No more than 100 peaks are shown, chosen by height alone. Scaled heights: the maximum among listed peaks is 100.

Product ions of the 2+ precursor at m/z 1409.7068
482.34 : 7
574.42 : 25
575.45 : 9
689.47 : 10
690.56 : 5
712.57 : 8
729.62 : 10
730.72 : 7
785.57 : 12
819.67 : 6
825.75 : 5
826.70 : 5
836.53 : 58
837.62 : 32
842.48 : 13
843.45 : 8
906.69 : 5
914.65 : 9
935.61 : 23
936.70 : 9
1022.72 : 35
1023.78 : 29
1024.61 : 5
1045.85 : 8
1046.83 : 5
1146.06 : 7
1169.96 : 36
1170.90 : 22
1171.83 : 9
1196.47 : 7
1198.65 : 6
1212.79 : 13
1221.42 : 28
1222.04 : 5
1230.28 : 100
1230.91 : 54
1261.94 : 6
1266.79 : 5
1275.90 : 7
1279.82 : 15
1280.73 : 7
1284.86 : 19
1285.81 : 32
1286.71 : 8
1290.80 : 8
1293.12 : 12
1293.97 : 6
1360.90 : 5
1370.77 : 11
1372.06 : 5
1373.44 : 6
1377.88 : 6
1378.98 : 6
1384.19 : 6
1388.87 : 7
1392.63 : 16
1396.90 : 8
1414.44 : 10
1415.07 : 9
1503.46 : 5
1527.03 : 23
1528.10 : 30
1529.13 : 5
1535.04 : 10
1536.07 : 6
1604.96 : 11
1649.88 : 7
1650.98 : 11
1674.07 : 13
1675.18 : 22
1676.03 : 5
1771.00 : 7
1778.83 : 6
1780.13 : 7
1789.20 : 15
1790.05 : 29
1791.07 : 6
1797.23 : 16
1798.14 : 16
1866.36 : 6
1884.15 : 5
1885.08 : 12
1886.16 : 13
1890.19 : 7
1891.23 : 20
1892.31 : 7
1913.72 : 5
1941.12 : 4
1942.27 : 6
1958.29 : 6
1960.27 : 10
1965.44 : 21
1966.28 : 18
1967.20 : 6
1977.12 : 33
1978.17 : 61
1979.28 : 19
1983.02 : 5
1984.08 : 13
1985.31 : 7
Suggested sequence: (+57.02)-GFVPASLISTDFIEDFSVFDGQTIR
Match probability: 60%
Competing matches: other, 40%
Fragment ions: 574.42 y5, 575.45 y5 iso1, 689.47 y6, 690.56 y6 iso1, 729.62 b7, 819.67 y7-NH3, 836.53 y7, 837.62 y7 iso1, 842.48 b8, 843.45 b8 iso1, 935.61 y8, 936.70 y8 iso1, 1022.72 y9, 1023.78 y9 iso1, 1045.85 y18^2+, 1169.96 y10, 1170.90 y10 iso1, 1266.79 y11-H2O, 1284.86 y11, 1377.88 a13, 1396.90 y12-NH3, 1527.03 y13, 1535.04 b14, 1536.07 b14 iso1, 1649.88 b15, 1674.07 y14, 1771.00 y15-H2O, 1789.20 y15, 1797.23 b16, 1798.14 b16 iso1, 1884.15 b17, 1890.19 y16, 1977.12 y17, 1983.02 b18

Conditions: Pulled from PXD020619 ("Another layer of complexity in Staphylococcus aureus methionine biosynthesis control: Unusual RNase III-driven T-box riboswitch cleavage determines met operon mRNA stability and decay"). The analysed material came from Staphylococcus aureus subsp. aureus str. Newman. Proteins were subjected to digestion with trypsin. Fragmentation mode: CID. Low-resolution MS/MS; allow 0.5 m/z on fragment masses.